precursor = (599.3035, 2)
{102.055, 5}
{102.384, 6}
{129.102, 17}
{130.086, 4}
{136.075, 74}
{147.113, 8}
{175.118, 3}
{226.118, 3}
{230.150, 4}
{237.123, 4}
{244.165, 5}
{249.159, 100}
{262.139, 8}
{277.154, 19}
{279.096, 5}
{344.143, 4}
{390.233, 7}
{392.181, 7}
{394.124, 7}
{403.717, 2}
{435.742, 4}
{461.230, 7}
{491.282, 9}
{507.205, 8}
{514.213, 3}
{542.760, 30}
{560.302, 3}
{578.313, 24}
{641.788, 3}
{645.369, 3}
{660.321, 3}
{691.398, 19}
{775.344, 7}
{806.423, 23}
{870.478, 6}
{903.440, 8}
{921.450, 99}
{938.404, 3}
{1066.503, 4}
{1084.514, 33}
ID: LYDDLSTKDK - 99%
Modified residues: none
Molecular formula: C52H84N12O20
Mass error: -0.0 ppm
Explained intensity: 90%
Measured neutral mass: 1196.592 Da
Residues whose order the peaks leave open: none
Peaks accounted for: 249.159 -> a2, 921.450 -> y8, 136.075 -> imm. Y, 1084.514 -> y9, 542.760 -> y9(2+), 578.313 -> y5, 806.423 -> y7, 691.398 -> y6, 277.154 -> b2, 129.102 -> y1-H2O, 491.282 -> y4, 147.113 -> y1, 262.139 -> y2, 507.205 -> b4, 903.440 -> y8-H2O, 394.124 -> internal YDD, 392.181 -> b3, 390.233 -> y3, 461.230 -> y8(2+), 279.096 -> internal YD, 130.086 -> y1-NH3, 230.150 -> internal TK, 1066.503 -> y9-H2O, 344.143 -> internal DDL, 560.302 -> y5-H2O, 403.717 -> y7(2+)

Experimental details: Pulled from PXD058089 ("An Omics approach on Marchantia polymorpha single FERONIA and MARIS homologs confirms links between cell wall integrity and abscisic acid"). Sample species: Marchantia polymorpha. Sample conditions: run type: fraction series; material: thallus with rhizoids; pooled conditions: Tak-1, Tak-2, Mpfer-1, Mpmri-1; extract: strong cation exchange fractionation; fraction: SCX fraction 6. Digestion: trypsin. Tandem mass spectra were obtained on Q Exactive Plus by means of HCD fragmentation.